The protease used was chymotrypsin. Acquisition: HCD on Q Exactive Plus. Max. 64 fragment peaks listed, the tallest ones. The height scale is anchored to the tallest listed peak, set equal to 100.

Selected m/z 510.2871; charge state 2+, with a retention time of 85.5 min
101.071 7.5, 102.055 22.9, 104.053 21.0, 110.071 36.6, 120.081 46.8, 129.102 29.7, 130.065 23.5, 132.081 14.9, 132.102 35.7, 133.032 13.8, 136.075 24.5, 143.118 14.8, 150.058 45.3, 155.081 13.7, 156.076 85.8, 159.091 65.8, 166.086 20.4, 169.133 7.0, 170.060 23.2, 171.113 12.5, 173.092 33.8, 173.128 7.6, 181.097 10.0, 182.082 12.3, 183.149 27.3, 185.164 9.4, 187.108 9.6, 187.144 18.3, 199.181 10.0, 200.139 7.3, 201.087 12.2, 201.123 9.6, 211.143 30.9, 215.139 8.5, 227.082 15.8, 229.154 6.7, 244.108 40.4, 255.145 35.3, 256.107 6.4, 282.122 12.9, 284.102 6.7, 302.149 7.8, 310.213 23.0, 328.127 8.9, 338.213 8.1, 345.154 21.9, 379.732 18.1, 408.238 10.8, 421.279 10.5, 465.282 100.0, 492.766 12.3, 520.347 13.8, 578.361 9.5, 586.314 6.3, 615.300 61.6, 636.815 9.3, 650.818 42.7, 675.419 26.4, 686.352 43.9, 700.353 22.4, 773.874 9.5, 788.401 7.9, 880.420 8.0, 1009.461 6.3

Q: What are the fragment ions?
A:
* 156.076 = y1 +H
* 255.145 = y2 +V
* 465.282 = y4 +PI
* 578.361 = y5 +I
* 675.419 = y6 +P
* 338.213 = y6(2+)
* 244.108 = b2 +WG
* 345.154 = b3 +T
* 379.732 = y7-H2O(2+)
* 408.238 = y8-H2O(2+)
* 310.213 = internal-PIV
* 421.279 = internal-PIPI
* 520.347 = internal-PIPIV
* 110.071 = immonium H
* 159.091 = immonium W

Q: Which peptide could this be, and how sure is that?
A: WGTPIPIVH [0.99]

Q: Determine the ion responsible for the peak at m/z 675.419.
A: The annotation at m/z 675.419 is y6, which stands for the last 6 residues (PIPIVH), charge 1+.

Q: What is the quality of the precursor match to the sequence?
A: The calculated m/z comes out at 510.2873, for an error of -0.3 ppm.

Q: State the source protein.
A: Leucine--tRNA ligase, mitochondrial (LARS2, Q15031), residues 455 to 463.

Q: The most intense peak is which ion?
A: For m/z 465.282, the assignment is y4: the last 4 residues (PIVH), charge 1+.